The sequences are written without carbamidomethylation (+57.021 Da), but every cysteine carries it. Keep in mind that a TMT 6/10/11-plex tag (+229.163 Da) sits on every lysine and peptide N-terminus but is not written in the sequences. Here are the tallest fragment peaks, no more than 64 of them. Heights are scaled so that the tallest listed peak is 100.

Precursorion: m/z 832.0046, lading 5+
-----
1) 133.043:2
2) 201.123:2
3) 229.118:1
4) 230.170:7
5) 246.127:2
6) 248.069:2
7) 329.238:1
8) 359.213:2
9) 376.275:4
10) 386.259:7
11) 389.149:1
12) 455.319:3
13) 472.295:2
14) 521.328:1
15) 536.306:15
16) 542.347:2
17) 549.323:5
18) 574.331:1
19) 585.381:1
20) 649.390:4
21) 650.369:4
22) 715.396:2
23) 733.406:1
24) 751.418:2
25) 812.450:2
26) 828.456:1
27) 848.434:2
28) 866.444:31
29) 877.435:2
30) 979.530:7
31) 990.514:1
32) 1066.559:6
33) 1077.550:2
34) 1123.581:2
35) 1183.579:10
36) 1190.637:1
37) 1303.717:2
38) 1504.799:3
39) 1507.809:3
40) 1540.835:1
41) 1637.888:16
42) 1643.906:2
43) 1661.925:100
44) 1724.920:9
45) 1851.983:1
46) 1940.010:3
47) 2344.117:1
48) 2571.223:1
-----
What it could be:
* VGYTTDISGTSCIDLDECSQSPKPCNYICK	0.99
Modified residues: only the fixed ones | Chemical formula: C167[13C]12H286N41[15N]3O60S4 | Monoisotopic mass: 4154.9877 Da | Precursor mass error: -0.3 ppm | Bonds covered: 19 of 29 | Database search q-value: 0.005 | Measured neutral mass: 4154.987 Da
Ions assigned:
C(cam) immonium: 133.043
int(IS): 201.123
int(DI): 229.118
cleaved tag: 230.170
int(SC): 248.069
b1: 329.238
y1: 376.275
b2: 386.259
int(CID): 389.149
int(PK): 455.319
a3: 521.328
y2: 536.306
int(SPK): 542.347
b3: 549.323
y3: 649.390
b4: 650.369
b5-H2O: 733.406
b5: 751.418
y4: 812.450
b6-H2O: 848.434
b6: 866.444
b7: 979.530
b8: 1066.559
b9: 1123.581
y7: 1183.579
y8: 1540.835
y9: 1637.888
y10: 1724.920
y12: 1940.010
y15: 2344.117

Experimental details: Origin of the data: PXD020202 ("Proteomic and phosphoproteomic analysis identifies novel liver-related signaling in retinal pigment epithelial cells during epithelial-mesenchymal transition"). Sample species: Homo sapiens. The sample: strain: hiPSC-derived retinal pigment epithelium (from IMR-90 fibroblast iPSCs); material: cells. The digestion used trypsin. The spectra were recorded on Q Exactive. Where isotope peaks gave a fragment's charge, it was converted to its singly charged m/z.